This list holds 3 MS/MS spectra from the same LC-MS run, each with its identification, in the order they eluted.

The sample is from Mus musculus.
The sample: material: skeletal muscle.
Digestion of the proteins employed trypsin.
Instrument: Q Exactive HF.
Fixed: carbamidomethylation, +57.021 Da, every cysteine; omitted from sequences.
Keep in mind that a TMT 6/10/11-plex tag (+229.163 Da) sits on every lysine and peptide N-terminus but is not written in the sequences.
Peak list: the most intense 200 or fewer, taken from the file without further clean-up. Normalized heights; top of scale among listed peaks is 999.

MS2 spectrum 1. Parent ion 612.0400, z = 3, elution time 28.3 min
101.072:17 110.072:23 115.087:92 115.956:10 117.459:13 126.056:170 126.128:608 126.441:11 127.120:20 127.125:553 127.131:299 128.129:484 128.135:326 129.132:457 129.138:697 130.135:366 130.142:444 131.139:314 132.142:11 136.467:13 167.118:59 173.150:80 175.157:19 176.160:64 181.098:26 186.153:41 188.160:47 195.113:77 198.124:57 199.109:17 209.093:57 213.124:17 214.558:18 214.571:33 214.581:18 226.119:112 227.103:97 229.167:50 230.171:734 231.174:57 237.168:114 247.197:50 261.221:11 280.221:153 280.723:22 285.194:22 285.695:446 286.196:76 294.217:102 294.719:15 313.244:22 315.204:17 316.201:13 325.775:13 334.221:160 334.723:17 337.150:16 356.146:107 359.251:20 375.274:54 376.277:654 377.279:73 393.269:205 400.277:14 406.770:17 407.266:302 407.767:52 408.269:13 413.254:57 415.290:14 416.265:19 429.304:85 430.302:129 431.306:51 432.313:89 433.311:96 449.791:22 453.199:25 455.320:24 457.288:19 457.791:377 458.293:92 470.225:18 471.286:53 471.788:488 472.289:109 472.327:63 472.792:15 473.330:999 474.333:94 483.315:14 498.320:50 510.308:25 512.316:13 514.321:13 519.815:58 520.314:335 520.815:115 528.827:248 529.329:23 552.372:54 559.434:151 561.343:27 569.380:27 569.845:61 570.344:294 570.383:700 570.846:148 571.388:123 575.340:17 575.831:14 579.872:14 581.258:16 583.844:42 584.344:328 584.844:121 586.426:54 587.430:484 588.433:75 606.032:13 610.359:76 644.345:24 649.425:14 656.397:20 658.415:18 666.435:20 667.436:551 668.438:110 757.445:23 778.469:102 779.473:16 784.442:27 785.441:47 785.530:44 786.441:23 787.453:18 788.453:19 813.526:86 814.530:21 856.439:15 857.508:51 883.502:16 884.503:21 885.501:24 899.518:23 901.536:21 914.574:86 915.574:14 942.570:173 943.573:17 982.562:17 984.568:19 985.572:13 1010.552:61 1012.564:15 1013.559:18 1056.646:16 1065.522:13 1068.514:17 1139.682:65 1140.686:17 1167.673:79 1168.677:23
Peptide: KPEEPQPPPK
Est. probability: 99%
Peaks accounted for:
y1 +K	376.28
y2 +P	473.33
y2++	237.17
y3 +P	570.38
y3++	285.70
y4 +P	667.44
y4++	334.22
b1 +K	587.43
b1++	294.22
b3 +PE	813.53
b3++	407.27
b4 +E	942.57
b4++	471.79
b5++ +P	520.31
b6 +Q	1167.67
b6++	584.34
y1-NH3	359.25
y2-H2O	455.32
y3-H2O	552.37
y4-H2O	649.43
y5-NH3	778.47
b6-H2O++	575.34
a1	559.43
a3	785.53
a4	914.57
a6	1139.68
parent-H2O+++	606.03
int(PP-CO)	167.12
int(PP)	195.11
int(PQ-CO)	198.12
int(PE-CO)	199.11
int(PE-H2O)	209.09
int(PQ)	226.12
int(PE)	227.10
int(PEE)	356.15
int(PEEP)	453.20
int(PEEPQ)	581.26
Imm-Q	101.07
tag ion	230.17
tag reporter	126.13
tag reporter	127.12
tag reporter	127.13
tag reporter	127.13
tag reporter	128.13
tag reporter	128.14
tag reporter	129.13
tag reporter	129.14
tag reporter	130.14
tag reporter	130.14
tag reporter	131.14
tag reporter M+1	132.14
tag ion M+1	231.17
y3++ M+1	286.20
b1++ M+1	294.72
y4++ M+1	334.72
y1 M+1	377.28
b3++ M+1	407.77
b3++ M+2	408.27
b4++ M+1	472.29
b4++ M+2	472.79
y2 M+1	474.33
b5++ M+1	520.82
y3 M+1	571.39
b6++ M+1	584.84
b1 M+1	588.43
y4 M+1	668.44
y5-NH3 M+1	779.47
b3 M+1	814.53
a4 M+1	915.57
b4 M+1	943.57
a6 M+1	1140.69
b6 M+1	1168.68

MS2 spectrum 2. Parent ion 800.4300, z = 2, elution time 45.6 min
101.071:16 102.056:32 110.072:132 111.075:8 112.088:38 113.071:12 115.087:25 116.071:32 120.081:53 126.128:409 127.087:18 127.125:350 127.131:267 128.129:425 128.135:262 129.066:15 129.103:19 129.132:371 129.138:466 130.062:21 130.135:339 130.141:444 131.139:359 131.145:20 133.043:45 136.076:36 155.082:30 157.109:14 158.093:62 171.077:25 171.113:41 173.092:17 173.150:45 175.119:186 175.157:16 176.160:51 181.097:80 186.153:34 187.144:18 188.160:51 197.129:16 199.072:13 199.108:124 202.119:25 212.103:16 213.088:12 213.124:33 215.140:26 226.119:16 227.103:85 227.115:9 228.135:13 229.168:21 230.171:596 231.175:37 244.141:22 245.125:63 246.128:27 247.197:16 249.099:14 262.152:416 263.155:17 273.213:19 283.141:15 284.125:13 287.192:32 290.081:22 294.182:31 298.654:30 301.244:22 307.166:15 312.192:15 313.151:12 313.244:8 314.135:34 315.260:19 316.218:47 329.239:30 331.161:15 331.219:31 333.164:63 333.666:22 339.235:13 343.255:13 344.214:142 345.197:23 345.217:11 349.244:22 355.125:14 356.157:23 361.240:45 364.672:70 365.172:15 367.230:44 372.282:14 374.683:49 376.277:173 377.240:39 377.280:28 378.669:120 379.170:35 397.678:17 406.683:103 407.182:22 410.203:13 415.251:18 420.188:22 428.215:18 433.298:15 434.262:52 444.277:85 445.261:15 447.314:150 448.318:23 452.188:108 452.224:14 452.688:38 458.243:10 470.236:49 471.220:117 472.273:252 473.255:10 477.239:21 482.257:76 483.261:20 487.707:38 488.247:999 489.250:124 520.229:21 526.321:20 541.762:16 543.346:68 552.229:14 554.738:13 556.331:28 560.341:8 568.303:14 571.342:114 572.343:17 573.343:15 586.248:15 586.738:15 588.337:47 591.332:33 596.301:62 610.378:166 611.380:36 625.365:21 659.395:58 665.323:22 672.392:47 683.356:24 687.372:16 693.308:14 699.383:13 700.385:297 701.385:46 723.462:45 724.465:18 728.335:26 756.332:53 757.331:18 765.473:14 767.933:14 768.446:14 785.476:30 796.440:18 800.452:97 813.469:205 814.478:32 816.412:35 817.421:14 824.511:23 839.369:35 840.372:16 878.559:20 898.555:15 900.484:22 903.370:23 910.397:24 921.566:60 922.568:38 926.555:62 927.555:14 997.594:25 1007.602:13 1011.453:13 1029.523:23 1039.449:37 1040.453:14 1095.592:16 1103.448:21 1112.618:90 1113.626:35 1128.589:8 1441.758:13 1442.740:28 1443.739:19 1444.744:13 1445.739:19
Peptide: NQVELIADPESR
Est. probability: 90%
Peaks accounted for:
y1 +R	175.12
y2 +S	262.15
y4 +PE	488.25
y8	900.48
y9 +E	1029.52
y10 +V	1128.59
b1 +N	344.21
b2 +Q	472.27
b3 +V	571.34
b4 +E	700.39
b5 +L	813.47
b6 +I	926.56
b7 +A	997.59
b8 +D	1112.62
y1-H2O	157.11
y1-NH3	158.09
y2-H2O	244.14
y2-NH3	245.13
y4-H2O	470.24
y4-NH3	471.22
y5-NH3	586.25
b4-NH3	683.36
b5-NH3	796.44
b8-NH3	1095.59
a1	316.22
a2	444.28
a3	543.35
a4	672.39
a5	785.48
a6	898.56
int(PE-CO)	199.11
int(DP)	213.09
int(PE)	227.10
int(QV)	228.14
int(ADP)	284.13
int(PES)	314.14
Imm-Q	101.07
Imm-E	102.06
Imm-R-NH3	112.09
tag ion	230.17
tag reporter	126.13
tag reporter	127.13
tag reporter	127.13
tag reporter	128.13
tag reporter	128.14
tag reporter	129.13
tag reporter	129.14
tag reporter	130.14
tag reporter	130.14
tag reporter	131.14
tag reporter	131.15
tag ion M+1	231.18
y2 M+1	263.16
b1 M+1	345.22
y4 M+1	489.25
b3 M+1	572.34
b4 M+1	701.39
b5 M+1	814.48
b6 M+1	927.56
b8 M+1	1113.63

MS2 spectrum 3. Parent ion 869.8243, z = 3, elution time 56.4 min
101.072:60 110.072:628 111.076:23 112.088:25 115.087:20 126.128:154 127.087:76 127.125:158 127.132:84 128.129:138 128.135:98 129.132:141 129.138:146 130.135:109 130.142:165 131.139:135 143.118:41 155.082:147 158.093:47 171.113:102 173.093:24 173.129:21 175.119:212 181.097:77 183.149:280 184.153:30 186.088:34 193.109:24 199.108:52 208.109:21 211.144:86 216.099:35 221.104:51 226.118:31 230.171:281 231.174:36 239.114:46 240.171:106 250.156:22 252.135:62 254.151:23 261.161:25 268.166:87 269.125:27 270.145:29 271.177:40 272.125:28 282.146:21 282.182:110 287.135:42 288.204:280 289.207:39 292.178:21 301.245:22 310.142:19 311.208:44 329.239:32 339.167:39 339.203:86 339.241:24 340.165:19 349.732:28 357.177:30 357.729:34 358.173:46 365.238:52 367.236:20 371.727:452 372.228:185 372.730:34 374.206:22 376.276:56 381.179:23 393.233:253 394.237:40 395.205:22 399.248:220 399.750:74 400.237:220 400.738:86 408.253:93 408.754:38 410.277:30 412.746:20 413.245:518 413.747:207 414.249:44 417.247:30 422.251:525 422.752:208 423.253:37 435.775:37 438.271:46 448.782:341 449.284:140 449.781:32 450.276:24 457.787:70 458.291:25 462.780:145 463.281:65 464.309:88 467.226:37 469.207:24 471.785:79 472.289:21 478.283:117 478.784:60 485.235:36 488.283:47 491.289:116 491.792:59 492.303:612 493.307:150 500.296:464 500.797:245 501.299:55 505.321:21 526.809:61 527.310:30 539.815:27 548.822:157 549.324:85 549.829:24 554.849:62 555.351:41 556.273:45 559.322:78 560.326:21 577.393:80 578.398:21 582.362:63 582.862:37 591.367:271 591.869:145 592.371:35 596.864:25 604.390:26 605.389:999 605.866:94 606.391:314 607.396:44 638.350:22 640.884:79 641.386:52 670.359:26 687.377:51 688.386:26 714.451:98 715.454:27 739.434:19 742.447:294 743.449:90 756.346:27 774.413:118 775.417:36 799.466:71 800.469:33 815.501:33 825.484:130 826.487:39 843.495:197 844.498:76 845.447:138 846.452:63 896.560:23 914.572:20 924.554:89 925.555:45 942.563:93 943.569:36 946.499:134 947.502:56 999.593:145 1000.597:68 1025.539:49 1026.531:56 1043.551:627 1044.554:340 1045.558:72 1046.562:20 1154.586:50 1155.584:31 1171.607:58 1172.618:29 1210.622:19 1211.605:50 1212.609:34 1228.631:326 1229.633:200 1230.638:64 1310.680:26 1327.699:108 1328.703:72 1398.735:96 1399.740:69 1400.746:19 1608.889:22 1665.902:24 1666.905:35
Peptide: YVIHTVGPIAVGQPTASQAAELR
Est. probability: 99%
Peaks accounted for:
y1 +R	175.12
y2 +L	288.20
y3 +E	417.25
y4 +A	488.28
y5 +A	559.32
y6 +Q	687.38
y7 +S	774.41
y8 +A	845.45
y9 +T	946.50
y10 +P	1043.55
y11 +Q	1171.61
y12 +G	1228.63
y13 +V	1327.70
y14 +A	1398.74
y17 +GPI	1665.90
b1 +Y	393.23
b2 +V	492.30
b3 +I	605.39
b4 +H	742.45
b4++	371.73
b5 +T	843.50
b5++	422.25
b6 +V	942.56
b6++	471.79
b7 +G	999.59
b7++	500.30
b8++ +P	548.82
b10++ +IA	640.88
y1-NH3	158.09
y2-NH3	271.18
y6-NH3	670.36
y10-H2O	1025.54
y10-NH3	1026.53
y11-NH3	1154.59
y12-H2O	1210.62
y12-NH3	1211.61
y13-NH3	1310.68
b5-H2O	825.48
b5-H2O++	413.25
b6-H2O	924.55
b6-H2O++	462.78
b7-H2O++	491.29
b8-H2O++	539.82
a1	365.24
a2	464.31
a3	577.39
a4	714.45
a5	815.50
a6	914.57
int(GP-CO)	127.09
int(AV-CO)	143.12
int(GP)	155.08
int(AV)	171.11
int(TA)	173.09
int(PT-H2O)	181.10
int(PI-CO)	183.15
int(GQ)	186.09
int(PT)	199.11
int(PI)	211.14
int(SQ)	216.10
int(HT-H2O)	221.10
int(QP)	226.12
int(HT)	239.11
int(PTA-H2O)	252.14
int(VGP)	254.15
int(GPI)	268.17
int(ASQ-H2O)	269.13
int(PTA)	270.15
int(AAE)	272.13
int(PIA)	282.18
int(ASQ)	287.14
int(GPIA)	339.20
int(PTAS)	357.18
int(ASQA)	358.17
int(VGPI)	367.24
int(HTVG)	395.21
int(PIAVG)	438.27
int(PTASQ)	485.24
int(PTASQA)	556.27
Imm-Q	101.07
Imm-H	110.07
Imm-R-NH3	112.09
tag ion	230.17
tag reporter	126.13
tag reporter	127.13
tag reporter	127.13
tag reporter	128.13
tag reporter	128.14
tag reporter	129.13
tag reporter	129.14
tag reporter	130.14
tag reporter	130.14
tag reporter	131.14
Imm-H M+1	111.08
int(PI-CO) M+1	184.15
tag ion M+1	231.17
y2 M+1	289.21
b4++ M+1	372.23
b4++ M+2	372.73
b1 M+1	394.24
b5-H2O++ M+1	413.75
b5-H2O++ M+2	414.25
b5++ M+1	422.75
b5++ M+2	423.25
b6-H2O++ M+1	463.28
b6++ M+1	472.29
b7-H2O++ M+1	491.79
b2 M+1	493.31
b7++ M+1	500.80
b7++ M+2	501.30
b8++ M+1	549.32
b8++ M+2	549.83
y5 M+1	560.33
a3 M+1	578.40
b3 M+1	606.39
b3 M+2	607.40
b10++ M+1	641.39
y6 M+1	688.39
a4 M+1	715.45
b4 M+1	743.45
y7 M+1	775.42
b5-H2O M+1	826.49
b5 M+1	844.50
y8 M+1	846.45
b6-H2O M+1	925.56
b6 M+1	943.57
y9 M+1	947.50
b7 M+1	1000.60
y10 M+1	1044.55
y10 M+2	1045.56
y10 M+3	1046.56
y11-NH3 M+1	1155.58
y11 M+1	1172.62
y12-NH3 M+1	1212.61
y12 M+1	1229.63
y12 M+2	1230.64
y13 M+1	1328.70
y14 M+1	1399.74
y14 M+2	1400.75
y17 M+1	1666.91